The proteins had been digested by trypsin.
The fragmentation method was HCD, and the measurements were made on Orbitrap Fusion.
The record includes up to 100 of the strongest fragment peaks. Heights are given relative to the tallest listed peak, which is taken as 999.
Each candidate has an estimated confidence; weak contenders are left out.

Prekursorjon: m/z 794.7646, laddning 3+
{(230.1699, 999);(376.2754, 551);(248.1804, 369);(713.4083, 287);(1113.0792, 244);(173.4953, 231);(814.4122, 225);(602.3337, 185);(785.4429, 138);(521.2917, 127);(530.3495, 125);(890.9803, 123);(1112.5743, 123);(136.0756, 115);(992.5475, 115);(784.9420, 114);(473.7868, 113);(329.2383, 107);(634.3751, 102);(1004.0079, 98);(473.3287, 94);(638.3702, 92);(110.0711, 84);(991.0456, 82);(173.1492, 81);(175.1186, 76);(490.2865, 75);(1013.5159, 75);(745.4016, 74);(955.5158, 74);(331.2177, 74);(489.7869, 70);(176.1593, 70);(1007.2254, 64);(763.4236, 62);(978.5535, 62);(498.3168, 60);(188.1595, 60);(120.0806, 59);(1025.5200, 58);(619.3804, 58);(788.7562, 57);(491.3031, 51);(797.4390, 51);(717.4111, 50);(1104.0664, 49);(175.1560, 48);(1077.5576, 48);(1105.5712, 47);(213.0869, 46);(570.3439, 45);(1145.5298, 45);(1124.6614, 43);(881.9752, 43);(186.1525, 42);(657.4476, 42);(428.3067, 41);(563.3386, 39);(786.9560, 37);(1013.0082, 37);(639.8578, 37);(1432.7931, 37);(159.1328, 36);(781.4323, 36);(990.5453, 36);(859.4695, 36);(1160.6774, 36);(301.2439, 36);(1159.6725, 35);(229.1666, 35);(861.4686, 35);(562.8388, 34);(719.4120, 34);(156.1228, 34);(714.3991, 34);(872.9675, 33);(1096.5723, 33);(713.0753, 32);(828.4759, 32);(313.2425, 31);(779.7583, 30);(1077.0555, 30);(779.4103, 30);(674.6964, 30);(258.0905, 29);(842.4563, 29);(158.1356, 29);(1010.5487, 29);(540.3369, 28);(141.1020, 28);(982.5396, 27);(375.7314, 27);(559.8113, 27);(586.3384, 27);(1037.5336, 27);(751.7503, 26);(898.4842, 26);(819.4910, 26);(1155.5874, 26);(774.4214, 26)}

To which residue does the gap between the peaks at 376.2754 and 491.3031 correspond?
Observed difference: 115.0277. Matching residue: aspartate (D). Residue mass: 115.0269.

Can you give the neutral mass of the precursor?
2381.272 Da, obtained as 3 × (m/z − 1.00728).

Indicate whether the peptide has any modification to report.
Yes, list acetylation on the N-terminus, a TMT 6/10/11-plex tag on K3, a TMT 6/10/11-plex tag on K11 and a TMT 6/10/11-plex tag on K14.

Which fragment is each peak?
376.2754 y1
491.3031 y2
638.3702 y3
498.3168 y4(2+)
1124.6614 y5
562.8388 y5(2+)
619.3804 y6(2+)
784.9420 y9(2+)
842.4563 y10(2+)
890.9803 y11(2+)
713.4083 y12(3+)
751.7503 y13(3+)
602.3337 b3
814.4122 b5
1145.5298 b8
872.9675 b11(2+)
1004.0079 b13(2+)
881.9752 y11-H2O(2+)
788.7562 prec-H2O(3+)
570.3439 int DK(tmt)P
634.3751 int EK(tmt)F
120.0806 F immonium
230.1699 cleaved tag
563.3386 y5(2+) iso1
785.4429 y9(2+) iso1

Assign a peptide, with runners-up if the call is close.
{"(ac)-SDK(tmt)PDMAEIEK(tmt)FDK(tmt)": "99%"}